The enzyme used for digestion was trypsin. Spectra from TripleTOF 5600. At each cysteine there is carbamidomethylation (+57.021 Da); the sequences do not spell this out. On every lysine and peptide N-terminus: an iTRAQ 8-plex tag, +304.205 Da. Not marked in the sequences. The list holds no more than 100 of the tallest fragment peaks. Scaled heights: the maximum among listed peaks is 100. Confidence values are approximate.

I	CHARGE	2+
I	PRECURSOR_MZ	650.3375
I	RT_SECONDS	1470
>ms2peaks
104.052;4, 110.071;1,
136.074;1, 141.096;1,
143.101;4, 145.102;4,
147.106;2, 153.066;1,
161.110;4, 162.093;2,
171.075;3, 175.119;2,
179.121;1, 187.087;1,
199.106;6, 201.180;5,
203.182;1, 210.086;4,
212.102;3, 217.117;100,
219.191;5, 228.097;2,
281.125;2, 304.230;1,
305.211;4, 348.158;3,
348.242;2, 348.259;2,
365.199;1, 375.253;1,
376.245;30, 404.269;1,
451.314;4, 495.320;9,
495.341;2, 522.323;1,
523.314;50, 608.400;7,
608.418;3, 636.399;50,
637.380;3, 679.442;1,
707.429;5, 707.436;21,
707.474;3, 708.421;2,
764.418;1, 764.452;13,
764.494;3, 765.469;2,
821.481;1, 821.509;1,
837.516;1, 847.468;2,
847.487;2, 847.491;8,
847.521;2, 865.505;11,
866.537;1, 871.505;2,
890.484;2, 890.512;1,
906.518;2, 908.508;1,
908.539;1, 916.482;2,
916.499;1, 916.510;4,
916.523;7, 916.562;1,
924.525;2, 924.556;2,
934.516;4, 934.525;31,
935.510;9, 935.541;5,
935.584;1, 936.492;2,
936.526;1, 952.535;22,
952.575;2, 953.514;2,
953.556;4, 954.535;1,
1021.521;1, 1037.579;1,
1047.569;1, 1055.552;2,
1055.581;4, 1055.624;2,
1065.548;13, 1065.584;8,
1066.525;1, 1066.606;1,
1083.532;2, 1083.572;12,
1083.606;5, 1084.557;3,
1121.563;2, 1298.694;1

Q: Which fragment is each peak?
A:
| m/z | ion |
|---|---|
| 104.052 | imm. M |
| 199.106 | y2-H2O |
| 217.117 | y2 |
| 305.211 | cleaved tag |
| 348.158 | y3 |
| 376.245 | b1 |
| 495.320 | a2 |
| 523.314 | b2 |
| 608.400 | a3 |
| 636.399 | b3 |
| 679.442 | a4 |
| 707.436 | b4 |
| 764.452 | b5 |
| 847.491 | b6-H2O |
| 865.505 | b6 |
| 934.525 | b7-H2O |
| 952.535 | b7 |
| 1055.581 | a8 |
| 1083.572 | b8 |

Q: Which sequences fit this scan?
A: AFIAGTSMPT
Chance of being right: 99%
Alternative assignments: none

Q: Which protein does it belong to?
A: Carboxypeptidase (Ahy_A01g001402, A0A445EN51), residues 450 to 459; the same sequence is also encoded elsewhere (other genes: 1).